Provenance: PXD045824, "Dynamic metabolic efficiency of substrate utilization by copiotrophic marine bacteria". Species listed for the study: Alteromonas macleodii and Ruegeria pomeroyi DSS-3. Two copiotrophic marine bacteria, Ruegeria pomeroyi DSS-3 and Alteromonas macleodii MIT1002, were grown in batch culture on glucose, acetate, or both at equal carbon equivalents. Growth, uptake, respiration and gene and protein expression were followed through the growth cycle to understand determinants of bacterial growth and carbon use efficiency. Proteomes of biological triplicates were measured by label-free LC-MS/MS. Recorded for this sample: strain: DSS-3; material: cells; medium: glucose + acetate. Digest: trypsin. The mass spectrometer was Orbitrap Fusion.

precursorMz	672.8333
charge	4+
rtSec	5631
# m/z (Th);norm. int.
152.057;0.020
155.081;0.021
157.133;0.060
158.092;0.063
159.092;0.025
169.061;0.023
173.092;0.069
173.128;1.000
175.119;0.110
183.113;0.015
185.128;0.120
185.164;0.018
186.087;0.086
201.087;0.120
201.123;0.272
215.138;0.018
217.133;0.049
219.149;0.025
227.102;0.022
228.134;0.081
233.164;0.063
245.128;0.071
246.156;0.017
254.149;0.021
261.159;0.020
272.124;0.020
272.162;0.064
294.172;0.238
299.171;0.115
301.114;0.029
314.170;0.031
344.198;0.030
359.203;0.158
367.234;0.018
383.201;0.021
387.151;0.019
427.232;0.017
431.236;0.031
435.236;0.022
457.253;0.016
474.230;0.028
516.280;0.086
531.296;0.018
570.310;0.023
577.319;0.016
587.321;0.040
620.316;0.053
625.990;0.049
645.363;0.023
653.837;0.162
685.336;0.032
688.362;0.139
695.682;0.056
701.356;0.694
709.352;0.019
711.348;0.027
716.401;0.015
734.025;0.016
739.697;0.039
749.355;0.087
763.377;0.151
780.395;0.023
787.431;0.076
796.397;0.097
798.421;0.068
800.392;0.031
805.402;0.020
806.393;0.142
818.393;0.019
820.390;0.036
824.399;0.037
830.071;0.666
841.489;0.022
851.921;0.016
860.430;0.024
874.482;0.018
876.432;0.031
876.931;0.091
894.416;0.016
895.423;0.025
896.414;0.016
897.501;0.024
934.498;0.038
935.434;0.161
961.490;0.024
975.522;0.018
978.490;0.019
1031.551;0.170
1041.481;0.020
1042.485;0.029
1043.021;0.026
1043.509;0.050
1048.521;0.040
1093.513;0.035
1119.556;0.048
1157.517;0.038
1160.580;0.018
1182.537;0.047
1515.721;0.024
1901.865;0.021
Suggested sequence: SIAEADPERQGLDMNFVLDRGQAR, probability 99%
Mods: none; Elemental formula: C112H182N36O39S; Calculated mass: 2687.3086 Da; Mass error: -1.7 ppm; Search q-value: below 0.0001; Source protein: Aldose 1-epimerase (galM, Q5LV45); Species: Ruegeria pomeroyi; Order not fixed by the main ion series: S1-I2, P7-E8, G11-L12, M14-N15, F16-D19, G21-Q22
Assigned peaks: 175.119 -> y1, 246.156 -> y2, 431.236 -> y4, 294.172 -> y5²⁺, 531.296 -> y9²⁺, 653.837 -> y11²⁺, 711.348 -> y12²⁺, 796.397 -> y14²⁺, 860.430 -> y15²⁺, 625.990 -> y16³⁺, 701.356 -> y18³⁺, 739.697 -> y19³⁺, 763.377 -> y20³⁺, 806.393 -> y21³⁺, 830.071 -> y22³⁺, 201.123 -> b2, 272.162 -> b3, 158.092 -> y1-NH3, 570.310 -> y5-NH3, 685.336 -> y6-NH3, 798.421 -> y7-NH3, 851.921 -> y15-NH3²⁺, 1043.021 -> y18-NH3²⁺, 183.113 -> b2-H2O, 254.149 -> b3-H2O, 1042.485 -> b19-H2O²⁺, 173.128 -> a2, 157.133 -> IA-CO internal, 173.092 -> AE-CO internal, 185.128 -> IA internal, 186.087 -> QG internal, 201.087 -> AE internal, 227.102 -> PE internal, 272.124 -> AEA internal, 299.171 -> QGL internal, 314.170 -> IAE internal, 383.201 -> PER internal, 387.151 -> AEAD internal